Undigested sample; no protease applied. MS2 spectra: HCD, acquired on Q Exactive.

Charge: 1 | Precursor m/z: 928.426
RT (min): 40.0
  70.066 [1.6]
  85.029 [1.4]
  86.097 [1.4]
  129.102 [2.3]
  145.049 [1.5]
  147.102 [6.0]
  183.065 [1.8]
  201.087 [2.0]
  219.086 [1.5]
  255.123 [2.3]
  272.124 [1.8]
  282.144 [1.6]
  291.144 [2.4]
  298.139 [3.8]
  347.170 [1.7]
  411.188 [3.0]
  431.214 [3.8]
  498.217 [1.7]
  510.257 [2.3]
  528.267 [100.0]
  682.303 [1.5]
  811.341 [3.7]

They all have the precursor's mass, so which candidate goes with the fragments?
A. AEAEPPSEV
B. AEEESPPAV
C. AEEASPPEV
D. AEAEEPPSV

Which one? A, AEAEPPSEV.

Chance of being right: 99%
Peaks accounted for:
70.066: Imm-P
201.087: b2
272.124: b3
282.144: internal PPS
298.139: internal AEP
411.188: internal EPPS
431.214: y4
498.217: b5
510.257: y5-18
528.267: y5
682.303: b7
811.341: b8